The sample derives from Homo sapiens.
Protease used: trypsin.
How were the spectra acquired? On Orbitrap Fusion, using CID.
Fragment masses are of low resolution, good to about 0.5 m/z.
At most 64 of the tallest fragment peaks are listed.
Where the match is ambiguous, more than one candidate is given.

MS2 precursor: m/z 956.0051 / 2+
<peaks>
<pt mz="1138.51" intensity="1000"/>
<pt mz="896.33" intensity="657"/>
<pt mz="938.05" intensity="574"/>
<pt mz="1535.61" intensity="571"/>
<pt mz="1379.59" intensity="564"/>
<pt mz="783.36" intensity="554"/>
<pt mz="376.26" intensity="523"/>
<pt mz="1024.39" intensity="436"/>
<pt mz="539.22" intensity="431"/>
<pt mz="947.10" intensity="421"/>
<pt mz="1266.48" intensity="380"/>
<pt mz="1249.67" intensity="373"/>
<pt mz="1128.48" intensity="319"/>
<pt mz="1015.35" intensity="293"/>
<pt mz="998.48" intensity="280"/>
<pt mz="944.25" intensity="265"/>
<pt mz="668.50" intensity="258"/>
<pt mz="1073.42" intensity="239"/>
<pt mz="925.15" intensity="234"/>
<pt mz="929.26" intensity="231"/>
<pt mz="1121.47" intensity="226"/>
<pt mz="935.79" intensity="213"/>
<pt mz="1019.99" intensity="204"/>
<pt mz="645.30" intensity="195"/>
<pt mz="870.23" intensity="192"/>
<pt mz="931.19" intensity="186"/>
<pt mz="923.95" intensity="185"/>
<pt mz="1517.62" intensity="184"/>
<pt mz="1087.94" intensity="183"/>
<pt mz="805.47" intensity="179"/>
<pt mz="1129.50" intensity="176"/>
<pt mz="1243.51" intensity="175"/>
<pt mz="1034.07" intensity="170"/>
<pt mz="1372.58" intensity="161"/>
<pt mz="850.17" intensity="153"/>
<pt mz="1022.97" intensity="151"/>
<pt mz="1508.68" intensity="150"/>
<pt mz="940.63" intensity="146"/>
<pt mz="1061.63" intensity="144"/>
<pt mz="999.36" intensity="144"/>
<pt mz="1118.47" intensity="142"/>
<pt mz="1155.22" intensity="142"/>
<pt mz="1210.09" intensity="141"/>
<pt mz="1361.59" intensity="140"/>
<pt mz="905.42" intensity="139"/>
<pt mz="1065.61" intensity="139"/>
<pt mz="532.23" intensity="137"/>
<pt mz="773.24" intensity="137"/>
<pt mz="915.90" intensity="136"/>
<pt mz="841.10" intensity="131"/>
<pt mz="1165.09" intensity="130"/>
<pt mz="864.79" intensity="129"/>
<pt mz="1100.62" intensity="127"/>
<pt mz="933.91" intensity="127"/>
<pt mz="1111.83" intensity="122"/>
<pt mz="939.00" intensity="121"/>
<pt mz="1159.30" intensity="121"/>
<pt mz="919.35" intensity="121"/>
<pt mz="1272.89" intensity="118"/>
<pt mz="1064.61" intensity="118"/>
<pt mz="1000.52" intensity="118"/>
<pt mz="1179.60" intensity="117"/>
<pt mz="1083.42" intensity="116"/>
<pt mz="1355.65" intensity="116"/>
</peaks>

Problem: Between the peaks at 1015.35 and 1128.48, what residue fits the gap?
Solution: The gap is 113.13, which matches leucine or isoleucine (L/I), residue mass 113.08.

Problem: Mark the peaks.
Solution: y_1 at 376.26, y_2 at 539.22, y_3 at 668.50, y_4 at 783.36, y_5 at 896.33, y_6 at 1024.39, y_7 at 1138.51, y_8 at 1266.48, y_9 at 1379.59, y_10 at 1508.68, y_13²⁺ at 905.42, b_5 at 532.23, b_6 at 645.30, b_7 at 773.24, b_9 at 1015.35, b_10 at 1128.48, b_11 at 1243.51, b_12 at 1372.58, b_13 at 1535.61, y_7-NH3 at 1121.47, y_9-H2O at 1361.59, b_8-NH3 at 870.23, b_9-NH3 at 998.48, b_12-NH3 at 1355.65, b_13-H2O at 1517.62, precursor-H2O²⁺ at 947.10, b_9-NH3 13C at 999.36, b_10 13C at 1129.50

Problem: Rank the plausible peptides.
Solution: TSTLELQNQLDEYK[+229.1629]
Reliability: very likely, 90%

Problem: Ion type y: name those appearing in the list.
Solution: y1, y2, y3, y4, y5, y6, y7, y8, y9, y10 and y13.

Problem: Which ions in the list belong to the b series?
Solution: b5, b6, b7, b9, b10, b11, b12 and b13.

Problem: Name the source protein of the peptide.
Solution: Cingulin-like protein 1 (CGNL1, Q0VF96), residues 966 to 979.